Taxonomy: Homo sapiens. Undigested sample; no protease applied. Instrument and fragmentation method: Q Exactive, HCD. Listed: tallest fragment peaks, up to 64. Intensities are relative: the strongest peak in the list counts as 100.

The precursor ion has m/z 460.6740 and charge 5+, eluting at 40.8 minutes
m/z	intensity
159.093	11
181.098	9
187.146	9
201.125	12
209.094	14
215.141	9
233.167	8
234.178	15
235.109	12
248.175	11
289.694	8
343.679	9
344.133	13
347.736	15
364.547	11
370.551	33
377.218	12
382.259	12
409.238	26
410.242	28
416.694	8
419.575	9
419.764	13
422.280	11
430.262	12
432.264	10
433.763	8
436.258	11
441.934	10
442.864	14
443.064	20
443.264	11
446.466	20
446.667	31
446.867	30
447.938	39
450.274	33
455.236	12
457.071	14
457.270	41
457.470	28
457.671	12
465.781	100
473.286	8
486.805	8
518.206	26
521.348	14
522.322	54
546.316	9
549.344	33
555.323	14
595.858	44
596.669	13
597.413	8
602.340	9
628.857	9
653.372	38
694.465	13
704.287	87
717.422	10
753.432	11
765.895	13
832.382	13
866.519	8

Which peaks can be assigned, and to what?
m/z 409.238: y7^2
m/z 465.781: y8^2
m/z 522.322: y9^2
m/z 595.858: y10^2
m/z 653.372: y11^2
m/z 717.422: y12^2
m/z 602.340: y15^3
m/z 382.259: b3
m/z 248.175: b4^2
m/z 753.432: b6
m/z 377.218: b6^2
m/z 866.519: b7
m/z 433.763: b7^2
m/z 555.323: b9^2
m/z 370.551: b9^3
m/z 628.857: b10^2
m/z 419.575: b10^3
m/z 457.270: b11^3
m/z 546.316: b9-H2O^2
m/z 457.071: prec-H2O^5

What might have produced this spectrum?
PRKIEEIKDFLLTARRKDA, 99%